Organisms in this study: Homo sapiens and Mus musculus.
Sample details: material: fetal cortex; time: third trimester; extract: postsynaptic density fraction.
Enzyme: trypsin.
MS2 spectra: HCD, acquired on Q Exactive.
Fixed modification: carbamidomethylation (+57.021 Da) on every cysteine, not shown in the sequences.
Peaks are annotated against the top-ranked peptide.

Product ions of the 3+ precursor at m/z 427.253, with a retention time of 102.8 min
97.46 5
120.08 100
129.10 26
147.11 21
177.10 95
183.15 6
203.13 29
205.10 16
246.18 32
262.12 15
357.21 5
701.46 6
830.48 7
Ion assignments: 147.11 is y1 +K; 246.18 is y2 +V; 701.46 is y6; 205.10 is b2 +GF; 262.12 is b3 +G; 129.10 is y1-H2O; 177.10 is a2; 357.21 is internal KLD; 120.08 is immonium F
Matches: {"GFGFGLVKLDVK": "90%"}
Molecular formula: C62H98N14O15; Calculated mass: 1278.7336 Da; Intensity explained: 87%; Backbone bonds with an ion: 5 of 11; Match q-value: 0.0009